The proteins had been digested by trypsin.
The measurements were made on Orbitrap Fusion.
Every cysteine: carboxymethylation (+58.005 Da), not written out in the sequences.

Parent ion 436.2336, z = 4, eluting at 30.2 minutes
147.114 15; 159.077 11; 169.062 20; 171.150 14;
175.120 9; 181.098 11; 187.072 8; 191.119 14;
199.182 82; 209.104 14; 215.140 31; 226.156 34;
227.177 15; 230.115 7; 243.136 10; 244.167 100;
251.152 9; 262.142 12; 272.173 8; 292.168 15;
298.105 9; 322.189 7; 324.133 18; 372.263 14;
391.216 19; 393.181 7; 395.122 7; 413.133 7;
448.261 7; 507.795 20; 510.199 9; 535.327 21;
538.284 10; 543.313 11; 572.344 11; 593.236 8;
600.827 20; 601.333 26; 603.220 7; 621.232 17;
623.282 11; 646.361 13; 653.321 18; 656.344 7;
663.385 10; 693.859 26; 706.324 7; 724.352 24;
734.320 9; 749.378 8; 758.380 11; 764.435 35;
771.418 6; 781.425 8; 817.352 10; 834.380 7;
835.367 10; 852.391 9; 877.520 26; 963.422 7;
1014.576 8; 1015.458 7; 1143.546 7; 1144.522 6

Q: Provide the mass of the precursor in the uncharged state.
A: It is 1740.905 Da, since (m/z − 1.00728) × 4 gives that value.

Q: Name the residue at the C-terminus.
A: Lysine, symbol K.

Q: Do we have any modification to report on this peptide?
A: No modifications to list.

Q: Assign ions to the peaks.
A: 147.114 y1 | 244.167 y2 | 372.263 y3 | 535.327 y4 | 663.385 y5 | 764.435 y6 | 877.520 y7 | 1014.576 y8 | 507.795 y8^2 | 543.313 y9^2 | 600.827 y10^2 | 693.859 y12^2 | 758.380 y13^2 | 227.177 b2 | 226.156 y2-H2O | 646.361 y5-NH3 | 656.344 y11-H2O^2 | 749.378 y13-H2O^2 | 199.182 a2 | 159.077 internal-EG-CO | 169.062 internal-EG-H2O | 187.072 internal-EG | 209.104 internal-AH | 215.140 internal-LT | 230.115 internal-TQ | 243.136 internal-LE | 251.152 internal-HL | 292.168 internal-YK | 322.189 internal-AHL | 324.133 internal-DAH | 393.181 internal-TQY | 601.333 y10^2 13C

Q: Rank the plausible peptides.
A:
  LLEGEDAHLTQYKPK, almost certain

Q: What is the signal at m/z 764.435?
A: At m/z 764.435 the ion is y6, which denotes the last 6 residues (TQYKPK), charge 1+.